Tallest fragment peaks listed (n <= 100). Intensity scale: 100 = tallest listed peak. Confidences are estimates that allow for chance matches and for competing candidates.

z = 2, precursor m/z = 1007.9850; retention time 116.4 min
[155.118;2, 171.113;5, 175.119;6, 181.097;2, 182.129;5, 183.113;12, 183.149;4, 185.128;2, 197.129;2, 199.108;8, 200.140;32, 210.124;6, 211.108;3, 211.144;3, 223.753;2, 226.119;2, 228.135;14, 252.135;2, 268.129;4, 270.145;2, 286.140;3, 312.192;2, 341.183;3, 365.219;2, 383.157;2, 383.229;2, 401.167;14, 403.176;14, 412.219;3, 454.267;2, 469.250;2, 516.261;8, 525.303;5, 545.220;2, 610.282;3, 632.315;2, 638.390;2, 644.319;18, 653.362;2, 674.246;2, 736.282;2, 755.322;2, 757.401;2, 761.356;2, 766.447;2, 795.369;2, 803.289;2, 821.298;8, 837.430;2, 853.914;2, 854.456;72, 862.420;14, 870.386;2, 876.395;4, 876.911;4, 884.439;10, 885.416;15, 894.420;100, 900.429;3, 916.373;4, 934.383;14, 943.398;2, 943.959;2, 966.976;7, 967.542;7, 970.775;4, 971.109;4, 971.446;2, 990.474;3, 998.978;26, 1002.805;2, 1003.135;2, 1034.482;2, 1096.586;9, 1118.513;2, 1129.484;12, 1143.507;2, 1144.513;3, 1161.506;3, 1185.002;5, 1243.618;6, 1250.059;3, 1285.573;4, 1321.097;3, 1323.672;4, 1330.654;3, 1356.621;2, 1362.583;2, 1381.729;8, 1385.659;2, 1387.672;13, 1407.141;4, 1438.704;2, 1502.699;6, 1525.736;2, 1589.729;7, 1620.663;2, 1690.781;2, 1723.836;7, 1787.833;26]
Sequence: QVPTSDGSM[+15.9949]ELPIQIC[+125.0477]R
Confidence in the match: confident
Chemical formula: C84H139N23O30S2 | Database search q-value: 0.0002 | Taxon: Drosophila melanogaster
Peak labels: y1 = 175.119, y2 = 403.176, y3 = 516.261, y4 = 644.319, y5 = 757.401, y6 = 854.456, y7 = 967.542, y8 = 1096.586, y9 = 1243.618, y10 = 1330.654, y11 = 1387.672, y12 = 1502.699, y13 = 1589.729, y13++ = 795.369, y14 = 1690.781, y15 = 1787.833, y15++ = 894.420, y16++ = 943.959, b2 = 228.135, b11 = 1161.506, y6-NH3 = 837.430, y11-CH4SO = 1323.672, y12-CH4SO = 1438.704, y13-CH4SO = 1525.736, y15-CH4SO = 1723.836, y15-CH4SO++ = 862.420, y15-H2O++ = 885.416, b2-H2O = 210.124, b2-NH3 = 211.108, b6-H2O = 610.282, b8-NH3 = 755.322, b11-H2O = 1143.507, a2 = 200.140, parent-H2O++ = 998.978, int(PT-CO) = 171.113, int(PT-H2O) = 181.097, int(LP-CO) = 183.149, int(VP) = 197.129, int(PT) = 199.108, int(LP) = 211.144, int(PTS-H2O) = 268.129, int(PTS) = 286.140, int(PTSD) = 401.167, int(PTSDGS) = 545.220

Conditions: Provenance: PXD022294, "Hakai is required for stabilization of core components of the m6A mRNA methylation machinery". Source species: Drosophila melanogaster. Sample details: strain: S2R+; material: cells; silac mix: Hakai knockdown (heavy) vs lacZ control knockdown (light), forward. enzyme=trypsin. Spectra were recorded on Q Exactive Plus using HCD fragmentation.